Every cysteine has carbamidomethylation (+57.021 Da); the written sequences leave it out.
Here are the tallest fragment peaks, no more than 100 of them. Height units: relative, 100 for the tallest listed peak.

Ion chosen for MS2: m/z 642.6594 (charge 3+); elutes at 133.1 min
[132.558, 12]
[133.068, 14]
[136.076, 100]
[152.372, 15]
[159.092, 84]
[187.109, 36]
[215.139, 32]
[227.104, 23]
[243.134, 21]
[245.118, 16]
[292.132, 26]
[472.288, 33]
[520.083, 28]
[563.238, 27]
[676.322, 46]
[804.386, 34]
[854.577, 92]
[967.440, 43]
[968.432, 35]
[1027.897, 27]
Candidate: DVSNLGIFIYQLCNNR [probable, 90%]
PTMs: only the fixed ones
Chemical formula: C84H132N24O26S
Monoisotopic mass: 1924.9465 Da
Matched intensity: 39%
Matched peaks: 136.08 -> imm(Y), 676.32 -> y5, 967.44 -> y7, 187.11 -> a2, 804.39 -> y6, 563.24 -> y4

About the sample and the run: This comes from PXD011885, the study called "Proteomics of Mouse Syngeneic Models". Organism(s): Mus musculus. Protease: trypsin. Fragmentation was carried out by HCD, with Q Exactive as the instrument.